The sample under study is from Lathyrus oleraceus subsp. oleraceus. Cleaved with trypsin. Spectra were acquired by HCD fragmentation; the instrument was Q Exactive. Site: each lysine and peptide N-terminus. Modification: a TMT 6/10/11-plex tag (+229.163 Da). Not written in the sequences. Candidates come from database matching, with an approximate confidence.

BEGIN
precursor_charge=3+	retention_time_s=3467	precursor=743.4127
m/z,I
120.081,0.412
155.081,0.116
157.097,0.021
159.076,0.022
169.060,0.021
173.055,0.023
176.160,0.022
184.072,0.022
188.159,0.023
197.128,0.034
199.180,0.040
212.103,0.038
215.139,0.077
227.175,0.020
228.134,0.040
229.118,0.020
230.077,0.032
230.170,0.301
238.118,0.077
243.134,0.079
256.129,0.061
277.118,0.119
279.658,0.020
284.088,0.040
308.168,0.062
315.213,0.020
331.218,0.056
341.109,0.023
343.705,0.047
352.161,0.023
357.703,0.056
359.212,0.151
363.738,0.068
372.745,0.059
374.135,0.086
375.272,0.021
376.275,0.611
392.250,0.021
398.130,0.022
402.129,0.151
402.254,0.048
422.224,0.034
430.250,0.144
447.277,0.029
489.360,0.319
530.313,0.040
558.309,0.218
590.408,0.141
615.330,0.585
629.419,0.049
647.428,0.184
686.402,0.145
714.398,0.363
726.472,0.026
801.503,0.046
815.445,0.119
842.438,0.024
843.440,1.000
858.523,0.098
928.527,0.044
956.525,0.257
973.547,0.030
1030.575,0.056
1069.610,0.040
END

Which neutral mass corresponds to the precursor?
First m/z − 1.00728, then × 3: 2227.216 Da.

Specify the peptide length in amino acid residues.
It has 18 residues.

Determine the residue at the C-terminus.
Lysine [K].

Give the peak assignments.
ion	m/z
internal-GP	155.081
internal-GV	157.097
internal-GT	159.076
internal-GN(+0.98)	173.055
internal-TI-H2O	197.128
internal-II-CO	199.180
internal-GGP	212.103
internal-TI	215.139
internal-II	227.175
internal-VE	229.118
internal-GN(+0.98)G	230.077
whole tag	230.170
internal-PGT-H2O	238.118
internal-EI	243.134
internal-PGT	256.129
y4-H2O 2+	315.213
a1	331.218
b1	359.212
y5-H2O 2+	363.738
y5 2+	372.745
y1	376.275
y6-H2O 2+	392.250
a2	402.254
b2	430.250
y2	489.360
a3	530.313
b3	558.309
y3	590.408
b4	615.330
y4-H2O	629.419
y4	647.428
a5	686.402
b5	714.398
y5-H2O	726.472
y6	801.503
a6	815.445
b6	843.440
y7	858.523
a7	928.527
b7	956.525
y8	973.547
y9	1030.575
b8	1069.610

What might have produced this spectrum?
EAQGVEIIEGN(+0.98)GGPGTIK (prob. 99%)

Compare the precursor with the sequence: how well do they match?
The error is +2.7 ppm, given a calculated m/z of 743.4107.

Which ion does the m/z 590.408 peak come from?
That's y3 at m/z 590.408, in other words the last 3 residues (TIK), charge 1+.

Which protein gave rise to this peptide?
ABA-responsive protein ABR17 (Q06931, Pisum sativum), residues 37 to 54; the same sequence is also encoded elsewhere (other genes: 1).

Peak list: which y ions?
y1, y2, y3, y4, y5, y6, y7, y8 and y9.